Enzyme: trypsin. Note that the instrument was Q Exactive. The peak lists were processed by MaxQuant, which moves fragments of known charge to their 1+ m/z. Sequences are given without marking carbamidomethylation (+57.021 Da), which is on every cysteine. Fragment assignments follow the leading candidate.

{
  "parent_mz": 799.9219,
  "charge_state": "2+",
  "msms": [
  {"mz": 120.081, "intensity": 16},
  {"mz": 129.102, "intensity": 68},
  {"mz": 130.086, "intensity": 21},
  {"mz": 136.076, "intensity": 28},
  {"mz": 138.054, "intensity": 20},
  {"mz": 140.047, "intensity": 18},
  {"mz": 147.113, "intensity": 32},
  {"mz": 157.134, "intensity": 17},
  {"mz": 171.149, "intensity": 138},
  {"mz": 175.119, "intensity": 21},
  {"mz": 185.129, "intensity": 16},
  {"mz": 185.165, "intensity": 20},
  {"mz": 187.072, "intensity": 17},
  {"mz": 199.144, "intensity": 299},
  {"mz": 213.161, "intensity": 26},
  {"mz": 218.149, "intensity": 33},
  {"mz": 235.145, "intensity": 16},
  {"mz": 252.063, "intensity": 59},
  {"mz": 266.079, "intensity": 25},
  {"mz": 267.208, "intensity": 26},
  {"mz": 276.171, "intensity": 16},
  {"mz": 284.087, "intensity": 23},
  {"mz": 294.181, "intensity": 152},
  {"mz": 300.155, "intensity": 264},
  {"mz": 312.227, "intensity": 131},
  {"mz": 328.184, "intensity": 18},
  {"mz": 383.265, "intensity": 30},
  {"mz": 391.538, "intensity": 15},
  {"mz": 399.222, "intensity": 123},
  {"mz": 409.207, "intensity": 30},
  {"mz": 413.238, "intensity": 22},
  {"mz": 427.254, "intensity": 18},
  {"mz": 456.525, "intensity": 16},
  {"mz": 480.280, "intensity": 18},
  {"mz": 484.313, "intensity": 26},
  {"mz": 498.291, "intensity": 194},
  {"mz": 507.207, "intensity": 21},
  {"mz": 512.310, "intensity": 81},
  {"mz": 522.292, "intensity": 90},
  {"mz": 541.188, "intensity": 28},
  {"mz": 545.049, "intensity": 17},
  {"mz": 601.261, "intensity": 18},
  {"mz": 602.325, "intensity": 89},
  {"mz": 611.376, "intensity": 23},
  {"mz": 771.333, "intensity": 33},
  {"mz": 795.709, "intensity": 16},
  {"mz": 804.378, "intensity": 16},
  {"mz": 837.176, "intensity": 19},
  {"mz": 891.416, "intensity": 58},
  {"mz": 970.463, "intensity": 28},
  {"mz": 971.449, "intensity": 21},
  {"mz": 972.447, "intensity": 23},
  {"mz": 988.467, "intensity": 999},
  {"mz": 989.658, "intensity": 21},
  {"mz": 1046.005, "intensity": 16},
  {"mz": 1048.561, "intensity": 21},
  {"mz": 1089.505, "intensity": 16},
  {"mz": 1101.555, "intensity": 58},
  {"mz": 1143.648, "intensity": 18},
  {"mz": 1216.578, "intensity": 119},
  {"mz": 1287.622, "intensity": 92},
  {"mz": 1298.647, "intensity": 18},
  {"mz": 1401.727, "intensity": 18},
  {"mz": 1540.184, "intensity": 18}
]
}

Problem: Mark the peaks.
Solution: y_1 +K (147.113); y_2 +A (218.149); y_6 (602.325); y_8 +SD (804.378); y_9 +S (891.416); y_10 +P (988.467); y_11 +L (1101.555); y_12 +D (1216.578); y_13 +A (1287.622); b_2 +VV (199.144); b_3 +I (312.227); b_4 +A (383.265); b_5 +D (498.291); b_6 +L (611.376); y_1-H2O (129.102); y_1-NH3 (130.086); y_10-H2O (970.463); y_10-NH3 (971.449); b_5-H2O (480.280); a_2 (171.149); internal IA-CO (157.134); internal IA (185.129); internal VI-CO (185.165); internal AD (187.072); internal VI (213.161); internal IAD (300.155); internal VIAD (399.222); internal IADL (413.238); y_10-NH3 M+1 (972.447)

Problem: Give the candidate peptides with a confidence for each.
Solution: VVIADLPSSDGNNVAK
Confidence in the match: very strong

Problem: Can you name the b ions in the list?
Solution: b2, b3, b4, b5 and b6.